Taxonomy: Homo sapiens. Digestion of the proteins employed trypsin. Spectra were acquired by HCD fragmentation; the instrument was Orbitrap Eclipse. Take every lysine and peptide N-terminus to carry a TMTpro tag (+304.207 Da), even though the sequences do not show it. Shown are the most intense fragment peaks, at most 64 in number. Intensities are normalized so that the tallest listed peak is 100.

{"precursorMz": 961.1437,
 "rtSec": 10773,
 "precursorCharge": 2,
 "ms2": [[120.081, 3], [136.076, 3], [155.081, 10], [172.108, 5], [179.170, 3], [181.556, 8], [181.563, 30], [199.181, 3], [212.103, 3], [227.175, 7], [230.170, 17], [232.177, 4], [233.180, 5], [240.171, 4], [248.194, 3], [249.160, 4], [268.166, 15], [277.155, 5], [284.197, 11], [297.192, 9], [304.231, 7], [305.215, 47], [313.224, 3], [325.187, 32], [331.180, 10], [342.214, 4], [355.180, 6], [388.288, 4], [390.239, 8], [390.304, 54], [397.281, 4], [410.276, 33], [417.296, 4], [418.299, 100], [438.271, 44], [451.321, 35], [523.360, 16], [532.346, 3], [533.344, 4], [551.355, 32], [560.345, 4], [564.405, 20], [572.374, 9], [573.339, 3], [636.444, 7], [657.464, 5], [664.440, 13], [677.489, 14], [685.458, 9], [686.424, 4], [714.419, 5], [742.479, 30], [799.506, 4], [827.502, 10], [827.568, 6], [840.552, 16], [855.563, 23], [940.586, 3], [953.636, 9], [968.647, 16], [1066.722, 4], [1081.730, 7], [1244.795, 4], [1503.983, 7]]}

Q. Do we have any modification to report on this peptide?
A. No modifications to list.

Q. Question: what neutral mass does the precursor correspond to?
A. 1920.273 Da; that is (m/z − 1.00728) times 2.

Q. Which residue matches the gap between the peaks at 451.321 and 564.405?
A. Gap: 113.084 | Match: leucine or isoleucine (L/I) | Residue mass: 113.084

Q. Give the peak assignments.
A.
451.321,y1 +K
564.405,y2 +L
677.489,y3 +L
840.552,y4 +Y
953.636,y5 +I
1066.722,y6 +I
1503.983,y11
418.299,b1 +L
572.374,b3 +PG
685.458,b4 +L
742.479,b5 +G
855.563,b6 +I
968.647,b7 +I
1081.730,b8 +I
1244.795,b9 +Y
390.304,a1
657.464,a4
827.568,a6
155.081,int. PG
199.181,int. II-CO
227.175,int. II
249.160,int. IY-CO
268.166,int. PGL
277.155,int. IY
284.197,int. LGI
325.187,int. PGLG
390.239,int. IIY
397.281,int. LGII
438.271,int. PGLGI
551.355,int. PGLGII
136.076,Y immonium
305.215,tag ion

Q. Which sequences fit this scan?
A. LPGLGIIIYLLK
ID confidence: near certain, 99%

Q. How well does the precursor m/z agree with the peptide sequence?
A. The m/z should be 961.1409 in theory, so the error is +2.9 ppm.